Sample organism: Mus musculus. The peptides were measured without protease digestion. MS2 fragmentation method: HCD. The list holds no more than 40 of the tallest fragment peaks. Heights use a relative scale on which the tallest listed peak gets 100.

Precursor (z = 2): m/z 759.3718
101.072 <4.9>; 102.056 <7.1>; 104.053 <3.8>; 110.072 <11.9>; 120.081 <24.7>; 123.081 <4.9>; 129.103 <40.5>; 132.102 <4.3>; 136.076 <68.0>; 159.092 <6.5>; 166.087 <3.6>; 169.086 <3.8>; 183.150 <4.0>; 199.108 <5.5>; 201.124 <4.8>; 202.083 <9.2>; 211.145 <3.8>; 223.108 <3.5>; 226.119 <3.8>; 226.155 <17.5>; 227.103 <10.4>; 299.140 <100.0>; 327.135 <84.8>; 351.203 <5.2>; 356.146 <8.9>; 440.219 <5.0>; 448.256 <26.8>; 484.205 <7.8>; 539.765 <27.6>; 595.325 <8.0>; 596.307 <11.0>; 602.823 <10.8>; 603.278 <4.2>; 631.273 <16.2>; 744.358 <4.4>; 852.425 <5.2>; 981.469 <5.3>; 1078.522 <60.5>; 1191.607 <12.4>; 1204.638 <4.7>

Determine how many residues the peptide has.
It contains 12 residues.

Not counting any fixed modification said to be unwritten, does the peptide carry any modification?
No modification to report.

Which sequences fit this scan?
YYLPEEQFPKGF, probability 99%

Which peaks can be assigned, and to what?
* 101.072 = Imm-Q
* 102.056 = Imm-E
* 120.081 = Imm-F
* 136.076 = Imm-Y
* 166.087 = y1
* 183.150 = int LP-CO
* 199.108 = int PE-CO
* 211.145 = int LP
* 223.108 = y2
* 226.155 = int PK
* 227.103 = int PE
* 299.140 = a2
* 327.135 = b2
* 351.203 = y3
* 356.146 = int PEE
* 440.219 = b3
* 448.256 = y4
* 484.205 = int PEEQ
* 539.765 = y9²⁺
* 595.325 = y5
* 596.307 = y10²⁺
* 631.273 = int PEEQF
* 852.425 = y7
* 981.469 = y8
* 1078.522 = y9
* 1191.607 = y10